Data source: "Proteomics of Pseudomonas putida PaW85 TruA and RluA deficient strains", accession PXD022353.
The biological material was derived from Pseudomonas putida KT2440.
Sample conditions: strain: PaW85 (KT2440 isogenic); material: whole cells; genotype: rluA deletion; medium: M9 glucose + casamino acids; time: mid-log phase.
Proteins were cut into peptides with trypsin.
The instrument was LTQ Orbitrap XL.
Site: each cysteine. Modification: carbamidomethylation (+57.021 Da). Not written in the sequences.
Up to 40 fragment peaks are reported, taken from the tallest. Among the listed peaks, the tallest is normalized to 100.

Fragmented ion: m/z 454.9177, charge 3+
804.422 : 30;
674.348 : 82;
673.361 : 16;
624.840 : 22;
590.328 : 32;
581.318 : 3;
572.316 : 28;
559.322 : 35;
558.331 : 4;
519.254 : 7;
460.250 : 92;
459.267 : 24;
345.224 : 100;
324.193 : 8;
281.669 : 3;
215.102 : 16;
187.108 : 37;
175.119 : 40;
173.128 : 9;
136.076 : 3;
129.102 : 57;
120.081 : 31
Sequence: VKGGFTVDVN(deam)GIR, probability 98%
PTMs: deamidation on N10
Formula: C60H99N17O19
Calculated mass: 1361.7303 Da
Precursor error: +0.7 ppm
Intensity explained: 77%
Cleavages seen: 6 of 12
From protein: 30S ribosomal protein S1 (rpsA, Q88M03)
Protein's organism: Pseudomonas putida
Neutral mass: 1361.731 Da
Interpreted peaks: immonium F 120.081, y1 175.119, VD-CO internal 187.108, VD internal 215.102, y3 345.224, y4 460.250, y5 559.322, b6-H2O 572.316, b6 590.328, y6 674.348, b8 804.422